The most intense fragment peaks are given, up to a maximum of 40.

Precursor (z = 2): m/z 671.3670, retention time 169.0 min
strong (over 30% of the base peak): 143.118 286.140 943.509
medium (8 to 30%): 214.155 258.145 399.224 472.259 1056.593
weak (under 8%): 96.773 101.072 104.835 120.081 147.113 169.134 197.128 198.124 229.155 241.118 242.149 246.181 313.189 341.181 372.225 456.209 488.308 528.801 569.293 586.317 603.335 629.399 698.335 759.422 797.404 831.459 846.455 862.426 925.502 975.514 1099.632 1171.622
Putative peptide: (+57.02)-LDLPSGVDIEVK
Probability correct: 85%
Could also be: none of these - 15%
Modified residues: carbamidomethylation on the N-terminus
Precursor mass error: +0.5 ppm
Backbone bonds with an ion: 9 of 11
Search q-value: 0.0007
Neutral mass: 1340.719 Da
Stretches of unproven order: G6-V7, I9-E10
Fragment annotation: 143.118 (a1) | 147.113 (y1) | 229.155 (y2-NH3) | 246.181 (y2) | 258.145 (a2) | 286.140 (b2) | 341.181 (int PSGV) | 399.224 (b3) | 456.209 (int PSGVD) | 472.259 (y9 2+) | 488.308 (y4) | 528.801 (y10 2+) | 569.293 (int PSGVDI) | 586.317 (y11 2+) | 603.335 (y5) | 759.422 (y7) | 846.455 (y8) | 925.502 (y9-H2O) | 943.509 (y9) | 1056.593 (y10) | 1171.622 (y11)

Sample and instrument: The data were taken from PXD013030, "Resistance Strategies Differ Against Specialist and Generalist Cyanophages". The sample: organism: Synechococcus; treatment: cyanophage infection. The proteins were cleaved with trypsin. Acquired on Q Exactive with HCD.